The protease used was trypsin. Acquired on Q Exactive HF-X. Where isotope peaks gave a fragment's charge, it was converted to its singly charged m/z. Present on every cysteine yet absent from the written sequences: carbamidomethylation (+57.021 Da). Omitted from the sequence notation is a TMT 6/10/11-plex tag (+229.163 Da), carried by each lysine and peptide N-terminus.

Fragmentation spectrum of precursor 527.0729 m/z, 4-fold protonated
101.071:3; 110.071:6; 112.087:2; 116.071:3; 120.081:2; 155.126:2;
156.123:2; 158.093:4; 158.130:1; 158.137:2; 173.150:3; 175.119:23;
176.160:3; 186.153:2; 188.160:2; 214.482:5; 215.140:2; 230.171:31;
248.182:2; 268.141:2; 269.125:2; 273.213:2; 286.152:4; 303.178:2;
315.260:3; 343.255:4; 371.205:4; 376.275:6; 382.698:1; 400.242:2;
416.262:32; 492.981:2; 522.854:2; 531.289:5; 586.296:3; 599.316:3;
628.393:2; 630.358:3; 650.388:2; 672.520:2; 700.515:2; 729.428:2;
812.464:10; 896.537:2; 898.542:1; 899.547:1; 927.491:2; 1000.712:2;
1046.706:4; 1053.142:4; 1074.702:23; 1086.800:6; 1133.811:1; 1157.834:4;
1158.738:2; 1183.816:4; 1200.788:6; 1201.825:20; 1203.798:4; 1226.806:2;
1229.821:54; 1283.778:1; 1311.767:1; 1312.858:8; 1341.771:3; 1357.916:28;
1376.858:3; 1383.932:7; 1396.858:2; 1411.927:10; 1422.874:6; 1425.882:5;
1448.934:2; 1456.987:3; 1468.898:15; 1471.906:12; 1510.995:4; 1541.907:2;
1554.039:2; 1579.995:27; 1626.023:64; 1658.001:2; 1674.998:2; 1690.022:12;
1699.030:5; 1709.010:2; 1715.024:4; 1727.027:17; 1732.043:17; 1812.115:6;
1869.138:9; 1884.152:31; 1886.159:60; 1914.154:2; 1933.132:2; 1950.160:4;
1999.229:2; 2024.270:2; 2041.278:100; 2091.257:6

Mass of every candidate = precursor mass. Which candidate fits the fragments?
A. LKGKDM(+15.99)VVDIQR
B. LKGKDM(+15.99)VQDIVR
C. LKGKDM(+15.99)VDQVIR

(A)
Matched ions (b and y): 11 for A, 7 for B and 7 for C.

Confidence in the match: 99%
Matched peaks: b9-CH4SO at 1626.023, b5 at 1229.821, y3 at 416.262, tag ion at 230.171, y1 at 175.119, a5 at 1201.825, b9 at 1690.022, b7-CH4SO at 1411.927, y7-CH4SO at 812.464, b6-CH4SO at 1312.858, y11-CH4SO at 1699.030, y4 at 531.289, b8-CH4SO at 1510.995, y1-NH3 at 158.093, y2-NH3 at 286.152, p(2+) at 1053.142, b1 at 343.255, immonium Q at 101.071, y5 at 630.358, b6 at 1376.858, y10-CH4SO at 1341.771, a1 at 315.260, immonium R-NH3 at 112.087, b11-NH3 at 1914.154, y6 at 729.428, y8-CH4SO at 927.491, a2 at 672.520, y2 at 303.178, b2 at 700.515